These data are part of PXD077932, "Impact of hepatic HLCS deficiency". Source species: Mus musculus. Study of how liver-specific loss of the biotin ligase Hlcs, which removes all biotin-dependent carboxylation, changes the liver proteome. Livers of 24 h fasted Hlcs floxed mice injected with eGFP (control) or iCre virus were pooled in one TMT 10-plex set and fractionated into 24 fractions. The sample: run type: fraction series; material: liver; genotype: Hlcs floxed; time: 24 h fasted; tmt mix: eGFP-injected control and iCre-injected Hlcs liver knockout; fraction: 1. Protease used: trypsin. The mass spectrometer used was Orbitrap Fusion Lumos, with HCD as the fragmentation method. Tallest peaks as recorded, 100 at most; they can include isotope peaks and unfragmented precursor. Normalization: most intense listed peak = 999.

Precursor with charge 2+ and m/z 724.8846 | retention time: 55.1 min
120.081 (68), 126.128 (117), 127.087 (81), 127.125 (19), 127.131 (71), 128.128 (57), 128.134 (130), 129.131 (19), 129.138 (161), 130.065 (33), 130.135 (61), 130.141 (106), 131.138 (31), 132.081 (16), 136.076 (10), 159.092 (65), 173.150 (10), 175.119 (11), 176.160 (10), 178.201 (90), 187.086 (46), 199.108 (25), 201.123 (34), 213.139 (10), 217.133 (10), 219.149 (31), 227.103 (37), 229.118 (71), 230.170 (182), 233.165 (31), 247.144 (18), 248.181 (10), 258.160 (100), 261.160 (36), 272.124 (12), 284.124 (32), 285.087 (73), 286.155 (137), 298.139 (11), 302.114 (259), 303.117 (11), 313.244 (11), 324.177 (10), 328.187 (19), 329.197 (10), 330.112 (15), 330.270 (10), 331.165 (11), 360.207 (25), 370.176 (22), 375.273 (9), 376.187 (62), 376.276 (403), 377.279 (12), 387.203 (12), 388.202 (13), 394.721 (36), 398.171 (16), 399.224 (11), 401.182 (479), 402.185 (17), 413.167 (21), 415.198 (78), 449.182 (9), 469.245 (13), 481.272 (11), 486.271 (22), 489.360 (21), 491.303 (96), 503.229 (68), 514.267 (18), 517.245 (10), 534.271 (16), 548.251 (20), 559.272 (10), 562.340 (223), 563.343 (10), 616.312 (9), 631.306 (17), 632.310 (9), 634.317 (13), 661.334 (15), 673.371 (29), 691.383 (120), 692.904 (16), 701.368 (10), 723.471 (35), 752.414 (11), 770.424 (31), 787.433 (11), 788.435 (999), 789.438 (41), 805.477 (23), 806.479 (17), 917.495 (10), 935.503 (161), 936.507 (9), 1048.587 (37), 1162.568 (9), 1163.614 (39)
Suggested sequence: VWDLFPEADK[TMT6plex] [0.99]
Mods: a TMT 6/10/11-plex tag on K10
Molecular formula: C66[13C]4H102N13[15N]O19
Backbone bonds with an ion: 8 of 9
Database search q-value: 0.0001
Protein's organism: Mus musculus
Stretches of unproven order: V1-W2
Peak assignments:
ion	m/z
F immonium	120.081
reporter ion	126.128
reporter ion	127.125
reporter ion	127.131
reporter ion	128.128
reporter ion	128.134
reporter ion	129.131
reporter ion	129.138
reporter ion	130.135
reporter ion	130.141
reporter ion	131.138
W immonium	159.092
internal-PE-CO	199.108
internal-DL-CO	201.123
internal-PE	227.103
internal-DL	229.118
cleaved tag	230.170
internal-LF-CO	233.165
a2	258.160
internal-LF	261.160
b2	286.155
internal-PEA	298.139
internal-WD	302.114
internal-WD 13C	303.117
internal-DLF	376.187
y1	376.276
y1 13C	377.279
y5^2+	394.721
b3	401.182
b3 13C	402.185
internal-PEAD	413.167
internal-WDL	415.198
a4	486.271
y2	491.303
b4	514.267
y3	562.340
y3 13C	563.343
b5	661.334
y4-H2O	673.371
y4	691.383
y5-H2O	770.424
y5	788.435
y5 13C	789.438
y6-H2O	917.495
y6	935.503
y6 13C	936.507
y7	1048.587
y8	1163.614